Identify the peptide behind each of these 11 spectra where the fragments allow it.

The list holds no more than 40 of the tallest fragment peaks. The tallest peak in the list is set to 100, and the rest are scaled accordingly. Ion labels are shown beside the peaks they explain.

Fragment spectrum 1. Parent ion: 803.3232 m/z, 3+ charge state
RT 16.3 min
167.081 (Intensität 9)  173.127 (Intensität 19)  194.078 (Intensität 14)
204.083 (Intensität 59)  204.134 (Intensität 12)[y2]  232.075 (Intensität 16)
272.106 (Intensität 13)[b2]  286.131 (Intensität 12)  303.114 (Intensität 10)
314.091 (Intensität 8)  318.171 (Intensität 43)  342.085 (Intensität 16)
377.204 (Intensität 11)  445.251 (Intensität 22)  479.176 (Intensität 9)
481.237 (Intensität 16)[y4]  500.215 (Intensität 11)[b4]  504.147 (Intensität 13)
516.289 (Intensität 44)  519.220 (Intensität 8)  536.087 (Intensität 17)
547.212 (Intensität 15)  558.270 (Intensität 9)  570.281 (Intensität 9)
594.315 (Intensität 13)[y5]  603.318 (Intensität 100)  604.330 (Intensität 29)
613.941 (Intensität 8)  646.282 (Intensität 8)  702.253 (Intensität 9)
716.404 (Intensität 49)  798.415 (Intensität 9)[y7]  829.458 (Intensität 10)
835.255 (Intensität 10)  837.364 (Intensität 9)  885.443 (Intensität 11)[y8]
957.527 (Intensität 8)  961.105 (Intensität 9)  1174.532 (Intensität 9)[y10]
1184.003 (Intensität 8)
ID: C[+71.0371]PEVC[+71.0371]AEGC[+71.0371]EC[+71.0371]DSGFLYNGK
Conf.: 90%
Neutral mass: 2406.948 Da

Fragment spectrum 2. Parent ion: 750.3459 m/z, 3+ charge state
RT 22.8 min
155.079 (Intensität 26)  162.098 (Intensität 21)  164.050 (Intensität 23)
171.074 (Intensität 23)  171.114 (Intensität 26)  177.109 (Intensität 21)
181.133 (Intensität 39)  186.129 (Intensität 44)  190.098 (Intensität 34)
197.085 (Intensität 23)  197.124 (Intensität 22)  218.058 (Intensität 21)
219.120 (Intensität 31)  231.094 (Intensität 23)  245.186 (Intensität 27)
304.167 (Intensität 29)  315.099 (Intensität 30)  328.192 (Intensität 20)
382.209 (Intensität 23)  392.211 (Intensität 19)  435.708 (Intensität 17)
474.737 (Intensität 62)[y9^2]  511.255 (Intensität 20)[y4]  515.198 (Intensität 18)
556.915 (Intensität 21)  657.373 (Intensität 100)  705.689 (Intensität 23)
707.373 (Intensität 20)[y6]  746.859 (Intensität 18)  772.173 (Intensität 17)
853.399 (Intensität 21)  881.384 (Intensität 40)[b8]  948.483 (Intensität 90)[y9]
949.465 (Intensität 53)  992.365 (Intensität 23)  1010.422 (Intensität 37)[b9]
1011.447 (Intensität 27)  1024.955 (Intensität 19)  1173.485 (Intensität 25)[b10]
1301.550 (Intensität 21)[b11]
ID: GVC[+71.0371]VHENAEYQPGSPVYSNK
Conf.: 90%
Neutral mass: 2248.016 Da

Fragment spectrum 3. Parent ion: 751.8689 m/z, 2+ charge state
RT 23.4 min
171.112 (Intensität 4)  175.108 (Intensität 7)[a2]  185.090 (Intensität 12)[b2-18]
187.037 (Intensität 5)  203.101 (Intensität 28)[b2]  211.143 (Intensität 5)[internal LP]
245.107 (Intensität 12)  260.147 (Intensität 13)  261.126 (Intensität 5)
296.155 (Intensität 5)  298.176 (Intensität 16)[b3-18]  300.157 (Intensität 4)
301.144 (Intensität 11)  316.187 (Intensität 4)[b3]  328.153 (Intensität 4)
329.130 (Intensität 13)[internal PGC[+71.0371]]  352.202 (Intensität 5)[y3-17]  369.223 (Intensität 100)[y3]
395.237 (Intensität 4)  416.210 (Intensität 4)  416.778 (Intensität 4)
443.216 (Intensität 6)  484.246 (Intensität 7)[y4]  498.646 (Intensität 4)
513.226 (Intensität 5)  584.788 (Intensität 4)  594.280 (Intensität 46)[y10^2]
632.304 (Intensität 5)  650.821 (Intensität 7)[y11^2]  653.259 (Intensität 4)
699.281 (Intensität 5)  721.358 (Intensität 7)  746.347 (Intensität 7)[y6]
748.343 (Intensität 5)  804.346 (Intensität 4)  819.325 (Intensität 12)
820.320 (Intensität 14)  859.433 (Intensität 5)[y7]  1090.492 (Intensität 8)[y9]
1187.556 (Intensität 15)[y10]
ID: TTLPGC[+71.0371]LDFDPPR
Conf.: 90%
Neutral mass: 1501.723 Da

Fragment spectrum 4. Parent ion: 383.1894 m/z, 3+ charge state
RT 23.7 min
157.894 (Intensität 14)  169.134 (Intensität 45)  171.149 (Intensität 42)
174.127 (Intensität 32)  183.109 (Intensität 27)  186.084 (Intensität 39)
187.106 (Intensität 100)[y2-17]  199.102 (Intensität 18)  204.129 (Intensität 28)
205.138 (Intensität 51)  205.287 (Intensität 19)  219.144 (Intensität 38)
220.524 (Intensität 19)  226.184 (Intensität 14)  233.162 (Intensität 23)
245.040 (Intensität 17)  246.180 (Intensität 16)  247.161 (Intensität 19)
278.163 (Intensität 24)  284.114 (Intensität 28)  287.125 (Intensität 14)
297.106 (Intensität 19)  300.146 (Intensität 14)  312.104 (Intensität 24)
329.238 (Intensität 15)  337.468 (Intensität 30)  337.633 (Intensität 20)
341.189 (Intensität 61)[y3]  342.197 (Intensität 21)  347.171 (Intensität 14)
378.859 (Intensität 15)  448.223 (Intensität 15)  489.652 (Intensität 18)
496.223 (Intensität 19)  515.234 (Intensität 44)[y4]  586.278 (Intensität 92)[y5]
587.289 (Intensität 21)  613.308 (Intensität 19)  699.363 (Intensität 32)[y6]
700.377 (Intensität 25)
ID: SDVFLAC[+71.0371]HGK
Conf.: 90%
Neutral mass: 1146.546 Da

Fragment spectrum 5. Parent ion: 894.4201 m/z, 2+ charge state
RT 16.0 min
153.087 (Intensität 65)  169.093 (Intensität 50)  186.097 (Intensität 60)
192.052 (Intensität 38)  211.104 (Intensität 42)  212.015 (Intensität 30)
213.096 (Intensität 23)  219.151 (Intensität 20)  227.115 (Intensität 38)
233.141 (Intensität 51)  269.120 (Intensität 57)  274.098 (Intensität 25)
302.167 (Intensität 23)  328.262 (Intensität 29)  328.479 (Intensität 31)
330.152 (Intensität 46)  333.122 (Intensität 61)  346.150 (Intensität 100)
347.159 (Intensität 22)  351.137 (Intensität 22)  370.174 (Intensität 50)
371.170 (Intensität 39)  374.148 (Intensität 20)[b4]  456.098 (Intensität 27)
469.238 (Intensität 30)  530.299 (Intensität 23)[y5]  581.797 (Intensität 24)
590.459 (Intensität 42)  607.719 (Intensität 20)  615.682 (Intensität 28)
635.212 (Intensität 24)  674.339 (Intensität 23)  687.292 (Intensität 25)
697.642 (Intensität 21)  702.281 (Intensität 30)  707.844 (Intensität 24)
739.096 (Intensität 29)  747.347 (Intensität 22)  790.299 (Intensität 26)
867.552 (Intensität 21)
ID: AAGC[+71.0371]PSGQVC[+71.0371]EIQAGVR
Conf.: 60%
Neutral mass: 1786.826 Da

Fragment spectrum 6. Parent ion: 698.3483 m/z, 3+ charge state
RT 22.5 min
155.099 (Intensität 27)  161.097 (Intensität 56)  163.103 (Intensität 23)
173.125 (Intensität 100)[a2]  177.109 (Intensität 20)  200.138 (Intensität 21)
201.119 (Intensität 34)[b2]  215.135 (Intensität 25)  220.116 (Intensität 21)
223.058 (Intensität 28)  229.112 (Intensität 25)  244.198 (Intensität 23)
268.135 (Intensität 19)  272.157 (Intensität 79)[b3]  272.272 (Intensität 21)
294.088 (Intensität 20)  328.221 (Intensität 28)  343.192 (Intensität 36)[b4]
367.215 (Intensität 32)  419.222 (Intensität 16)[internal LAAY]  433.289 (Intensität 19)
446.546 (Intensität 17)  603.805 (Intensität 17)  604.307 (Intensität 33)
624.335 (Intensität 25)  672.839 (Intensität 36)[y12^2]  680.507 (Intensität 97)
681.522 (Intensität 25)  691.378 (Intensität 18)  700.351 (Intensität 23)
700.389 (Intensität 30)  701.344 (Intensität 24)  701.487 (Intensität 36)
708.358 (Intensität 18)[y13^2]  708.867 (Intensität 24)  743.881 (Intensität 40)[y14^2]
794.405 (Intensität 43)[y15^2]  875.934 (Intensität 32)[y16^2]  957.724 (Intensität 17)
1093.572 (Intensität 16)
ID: SLAAYTAAC[+71.0371]QASGAAVKPWR
Conf.: 90%
Neutral mass: 2092.023 Da

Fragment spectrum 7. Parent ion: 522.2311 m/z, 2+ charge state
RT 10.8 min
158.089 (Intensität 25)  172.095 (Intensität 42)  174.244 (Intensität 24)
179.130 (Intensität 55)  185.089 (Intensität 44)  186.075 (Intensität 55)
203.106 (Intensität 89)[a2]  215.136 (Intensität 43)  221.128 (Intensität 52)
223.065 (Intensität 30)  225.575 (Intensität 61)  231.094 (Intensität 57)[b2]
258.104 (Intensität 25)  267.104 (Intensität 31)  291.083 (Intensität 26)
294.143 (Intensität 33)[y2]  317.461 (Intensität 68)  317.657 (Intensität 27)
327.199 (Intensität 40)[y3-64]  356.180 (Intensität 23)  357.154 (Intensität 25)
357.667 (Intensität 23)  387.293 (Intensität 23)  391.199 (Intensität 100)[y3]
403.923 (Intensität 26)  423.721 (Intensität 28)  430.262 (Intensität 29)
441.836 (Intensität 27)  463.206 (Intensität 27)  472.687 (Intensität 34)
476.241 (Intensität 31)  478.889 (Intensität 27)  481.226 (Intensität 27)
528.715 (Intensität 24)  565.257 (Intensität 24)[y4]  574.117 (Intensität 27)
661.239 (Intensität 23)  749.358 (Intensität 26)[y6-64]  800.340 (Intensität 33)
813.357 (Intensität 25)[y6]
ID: TETFC[+71.0371]PM[+15.9949]K
Conf.: 90%
Neutral mass: 1042.448 Da

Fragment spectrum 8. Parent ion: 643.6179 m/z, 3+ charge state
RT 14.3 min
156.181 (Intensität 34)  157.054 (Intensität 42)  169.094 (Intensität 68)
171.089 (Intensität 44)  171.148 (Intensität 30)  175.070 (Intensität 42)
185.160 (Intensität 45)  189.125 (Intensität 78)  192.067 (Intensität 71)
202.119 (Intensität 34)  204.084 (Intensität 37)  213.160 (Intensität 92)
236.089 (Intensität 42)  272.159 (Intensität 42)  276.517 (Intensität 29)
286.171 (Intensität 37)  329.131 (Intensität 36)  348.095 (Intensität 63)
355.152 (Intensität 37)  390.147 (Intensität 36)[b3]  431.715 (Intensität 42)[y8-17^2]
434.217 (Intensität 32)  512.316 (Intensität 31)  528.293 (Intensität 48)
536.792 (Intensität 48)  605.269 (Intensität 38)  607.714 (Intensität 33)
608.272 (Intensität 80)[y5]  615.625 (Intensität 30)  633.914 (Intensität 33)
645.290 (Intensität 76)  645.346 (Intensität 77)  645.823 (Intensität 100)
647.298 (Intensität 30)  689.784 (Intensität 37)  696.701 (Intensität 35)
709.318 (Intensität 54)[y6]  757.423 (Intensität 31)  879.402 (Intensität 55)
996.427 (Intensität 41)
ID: SC[+71.0371]QGSC[+71.0371]AALSGLTGC[+71.0371]TTR
Conf.: 60%
Neutral mass: 1927.832 Da

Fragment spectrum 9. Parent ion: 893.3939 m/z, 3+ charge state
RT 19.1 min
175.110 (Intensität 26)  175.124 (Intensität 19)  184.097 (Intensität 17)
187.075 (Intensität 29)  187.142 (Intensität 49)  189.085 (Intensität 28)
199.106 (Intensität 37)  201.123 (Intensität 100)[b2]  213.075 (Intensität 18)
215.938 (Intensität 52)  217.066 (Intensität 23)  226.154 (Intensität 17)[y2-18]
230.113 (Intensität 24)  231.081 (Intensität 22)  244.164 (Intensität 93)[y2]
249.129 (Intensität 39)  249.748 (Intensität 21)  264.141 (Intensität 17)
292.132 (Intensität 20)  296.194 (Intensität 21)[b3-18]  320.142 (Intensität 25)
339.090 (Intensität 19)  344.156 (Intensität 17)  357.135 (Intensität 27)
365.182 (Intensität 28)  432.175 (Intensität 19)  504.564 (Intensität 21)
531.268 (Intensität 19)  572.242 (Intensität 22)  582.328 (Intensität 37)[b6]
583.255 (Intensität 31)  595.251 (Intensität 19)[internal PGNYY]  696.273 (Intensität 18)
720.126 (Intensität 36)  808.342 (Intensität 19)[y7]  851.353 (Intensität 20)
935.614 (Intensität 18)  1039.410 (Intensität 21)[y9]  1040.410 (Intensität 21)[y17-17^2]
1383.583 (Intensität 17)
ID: VTIPGNYYQQMC[+71.0371]GLC[+71.0371]GDYNGDPK
Conf.: 90%
Neutral mass: 2677.160 Da

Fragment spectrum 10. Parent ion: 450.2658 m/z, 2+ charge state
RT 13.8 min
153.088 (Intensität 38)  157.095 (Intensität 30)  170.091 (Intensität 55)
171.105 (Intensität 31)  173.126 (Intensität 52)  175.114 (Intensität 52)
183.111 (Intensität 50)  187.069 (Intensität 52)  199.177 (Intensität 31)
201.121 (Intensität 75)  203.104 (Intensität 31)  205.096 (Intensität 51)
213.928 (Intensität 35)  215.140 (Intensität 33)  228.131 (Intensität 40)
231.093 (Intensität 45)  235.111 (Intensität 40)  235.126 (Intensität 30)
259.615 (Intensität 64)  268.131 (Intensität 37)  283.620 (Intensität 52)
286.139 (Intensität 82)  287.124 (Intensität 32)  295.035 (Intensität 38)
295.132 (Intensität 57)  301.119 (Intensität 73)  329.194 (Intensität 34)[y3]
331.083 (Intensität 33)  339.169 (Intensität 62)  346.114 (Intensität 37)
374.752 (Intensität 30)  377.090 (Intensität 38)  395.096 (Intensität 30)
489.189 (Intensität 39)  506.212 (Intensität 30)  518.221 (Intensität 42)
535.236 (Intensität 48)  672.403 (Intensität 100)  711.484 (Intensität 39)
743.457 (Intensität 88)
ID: GTVLLSGPR
Conf.: 30%
Neutral mass: 898.517 Da

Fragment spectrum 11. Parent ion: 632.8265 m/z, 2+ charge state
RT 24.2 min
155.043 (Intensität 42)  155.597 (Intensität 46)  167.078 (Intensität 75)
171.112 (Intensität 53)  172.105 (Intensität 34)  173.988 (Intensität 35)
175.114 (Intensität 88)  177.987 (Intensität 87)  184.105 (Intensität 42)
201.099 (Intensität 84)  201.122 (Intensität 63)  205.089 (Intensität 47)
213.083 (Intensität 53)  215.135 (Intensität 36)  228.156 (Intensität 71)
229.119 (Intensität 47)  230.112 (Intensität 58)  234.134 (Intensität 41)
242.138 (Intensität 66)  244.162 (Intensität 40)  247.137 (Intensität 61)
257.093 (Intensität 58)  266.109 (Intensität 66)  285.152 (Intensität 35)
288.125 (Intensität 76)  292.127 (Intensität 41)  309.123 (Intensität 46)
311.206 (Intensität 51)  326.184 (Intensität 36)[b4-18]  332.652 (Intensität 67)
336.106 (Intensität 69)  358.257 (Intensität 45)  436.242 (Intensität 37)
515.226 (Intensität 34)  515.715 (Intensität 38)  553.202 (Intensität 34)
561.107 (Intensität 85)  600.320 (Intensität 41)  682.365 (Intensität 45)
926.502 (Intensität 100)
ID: ASKGVTFAGDVGR
Conf.: 60%
Neutral mass: 1263.638 Da

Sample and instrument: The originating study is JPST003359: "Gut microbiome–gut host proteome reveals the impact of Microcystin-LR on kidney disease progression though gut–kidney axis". The study asks how the cyanotoxin microcystin-LR affects chronic kidney disease progression through the gut–kidney axis, using gut microbiome and gut host proteome profiling. Animals were in four groups: control, microcystin-LR exposure, adenine-induced kidney disease, and adenine plus microcystin-LR, with repeat injections per animal. Proteins were cut into peptides with trypsin.